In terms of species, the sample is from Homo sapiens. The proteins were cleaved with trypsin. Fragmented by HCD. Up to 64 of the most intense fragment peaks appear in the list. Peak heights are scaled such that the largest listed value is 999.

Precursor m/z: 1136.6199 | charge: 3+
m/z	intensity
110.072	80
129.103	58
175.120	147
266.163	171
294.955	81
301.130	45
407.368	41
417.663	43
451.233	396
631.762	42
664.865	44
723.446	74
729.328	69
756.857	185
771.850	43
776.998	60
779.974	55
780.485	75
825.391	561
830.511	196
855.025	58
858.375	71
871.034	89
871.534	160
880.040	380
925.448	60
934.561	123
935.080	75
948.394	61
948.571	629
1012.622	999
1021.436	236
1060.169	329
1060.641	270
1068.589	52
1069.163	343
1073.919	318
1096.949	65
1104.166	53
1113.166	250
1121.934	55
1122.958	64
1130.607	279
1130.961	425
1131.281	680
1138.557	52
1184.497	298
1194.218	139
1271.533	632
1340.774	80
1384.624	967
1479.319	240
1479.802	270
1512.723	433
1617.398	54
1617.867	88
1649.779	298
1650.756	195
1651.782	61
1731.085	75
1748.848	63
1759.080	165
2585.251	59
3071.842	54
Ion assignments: 175.120 [y1+ +R] | 451.233 [y3+ +FE] | 729.328 [y5+ +YD] | 858.375 [y6+ +E] | 1021.436 [y7+ +Y] | 1184.497 [y8+ +Y] | 1271.533 [y9+ +S] | 1384.624 [y10+ +L] | 1512.723 [y11+ +K] | 756.857 [y11++] | 1649.779 [y12+ +H] | 825.391 [y12++] | 1748.848 [y13+ +V] | 925.448 [y14++ +T] | 723.446 [b12++] | 779.974 [b13++ +L] | 830.511 [b14++ +T] | 1759.080 [b15+ +V] | 880.040 [b15++] | 948.571 [b16++ +H] | 1012.622 [b17++ +K] | 1069.163 [b18++ +L] | 1194.218 [b20++ +SY] | 1479.319 [b24++] | 1617.398 [b26++ +FE] | 871.034 [b15-H2O++] | 871.534 [b15-NH3++] | 1060.169 [b18-H2O++] | 1060.641 [b18-NH3++] | 1104.166 [b19-NH3++] | 1731.085 [a15+] | 1130.607 [parent-H2O+++] | 1130.961 [parent-NH3+++] | 266.163 [int(HK)] | 110.072 [H immonium]
Peptide candidates:
* TSPLNFKKRLFLLTVHKLSYYEYDFER (0.99)
Modifications: none; Formula: C162H243N39O42; Theoretical neutral mass: 3406.8078 Da; Share of listed intensity explained: 75%; Source protein: Tyrosine-protein kinase BTK (BTK, Q06187); Protein positions: 20-46; Species: Homo sapiens; Neutral mass: 3406.838 Da